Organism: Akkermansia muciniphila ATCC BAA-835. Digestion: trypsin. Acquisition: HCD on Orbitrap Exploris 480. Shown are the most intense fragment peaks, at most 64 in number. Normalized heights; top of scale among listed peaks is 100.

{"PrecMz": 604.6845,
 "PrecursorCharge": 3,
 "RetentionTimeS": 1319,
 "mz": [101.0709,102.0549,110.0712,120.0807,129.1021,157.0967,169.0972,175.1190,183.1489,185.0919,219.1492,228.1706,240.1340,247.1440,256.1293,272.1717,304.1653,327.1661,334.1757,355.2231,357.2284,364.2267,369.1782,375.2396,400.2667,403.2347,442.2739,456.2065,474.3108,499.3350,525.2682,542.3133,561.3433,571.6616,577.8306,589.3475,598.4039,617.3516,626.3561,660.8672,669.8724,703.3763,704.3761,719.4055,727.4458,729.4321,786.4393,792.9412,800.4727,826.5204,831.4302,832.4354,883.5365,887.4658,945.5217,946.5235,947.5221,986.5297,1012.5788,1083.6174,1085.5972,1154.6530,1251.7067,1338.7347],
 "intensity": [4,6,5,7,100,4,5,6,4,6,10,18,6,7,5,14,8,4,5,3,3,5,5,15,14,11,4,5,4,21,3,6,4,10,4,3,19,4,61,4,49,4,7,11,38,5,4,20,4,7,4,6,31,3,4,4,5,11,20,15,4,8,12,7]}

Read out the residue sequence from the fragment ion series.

Neutral precursor mass: 1811.032 Da, from m/z 604.6845 at charge 3+.

Reading from the C-terminal end, the y series starts at water plus a proton (19.018):
y1 175.1190: +156.1012 = R
y2 272.1717: +97.0527 = P
y3 400.2667: +128.0950 = K
y4 499.3350: +99.0683 = V
y5 598.4039: +99.0689 = V
y6 727.4458: +129.0419 = E
y7 826.5204: +99.0746 = V
y8 883.5365: +57.0161 = G
y9 1012.5788: +129.0423 = E
y10 1083.6174: +71.0386 = A
y11 1154.6530: +71.0356 = A
y12 1251.7067: +97.0537 = P
y13 1338.7347: +87.0280 = S
Step from the last y ion to MH+: 473.30 = an unread stretch

b series read N-terminus first; origin at a proton (1.007):
b2 228.1706: +227.1633 = a gap that could be K + V
b3 375.2396: +147.0690 = F
b4 474.3108: +99.0712 = V
b5 561.3433: +87.0325 = S
b7 729.4321: +168.0888 = a gap that could be A + P
b8 800.4727: +71.0406 = A
b10 986.5297: +186.0570 = a gap that could be A + D, or E + G
b11 1085.5972: +99.0675 = V

Together the steps give <gap 227.1633>FVSPAAEGVEVVKPR, with each open stretch written as its mass.

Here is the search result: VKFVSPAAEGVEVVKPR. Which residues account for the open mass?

The gap of 227.1633 is VK, calculated 227.163.
The whole peptide comes to 1811.031 Da, against 1811.032 measured.

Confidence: 99%
Peak assignments: {"102.0549": "E immonium", "120.0807": "F immonium", "129.1021": "internal GV-CO", "157.0967": "internal GV", "169.0972": "internal PA", "175.1190": "y1+", "185.0919": "internal SP", "219.1492": "internal FV-CO", "228.1706": "b2+", "240.1340": "internal PAA", "247.1440": "internal FV", "256.1293": "internal SPA", "272.1717": "y2+", "327.1661": "internal SPAA", "334.1757": "internal FVS", "355.2231": "y6-H2O++", "357.2284": "b3-H2O+", "364.2267": "y6++", "369.1782": "internal PAAE", "375.2396": "b3+", "400.2667": "y3+", "442.2739": "y8++", "474.3108": "b4+", "499.3350": "y4+", "525.2682": "internal PAAEGV", "542.3133": "y10++", "561.3433": "b5+", "571.6616": "y16+++", "577.8306": "y11++", "598.4039": "y5+", "617.3516": "y12-H2O++", "626.3561": "y12++", "660.8672": "y13-H2O++", "669.8724": "y13++", "719.4055": "y14++", "727.4458": "y6+", "729.4321": "b7+", "792.9412": "y15++", "800.4727": "b8+", "826.5204": "y7+", "883.5365": "y8+", "986.5297": "b10+", "1012.5788": "y9+", "1083.6174": "y10+", "1085.5972": "b11+", "1154.6530": "y11+", "1251.7067": "y12+", "1338.7347": "y13+"}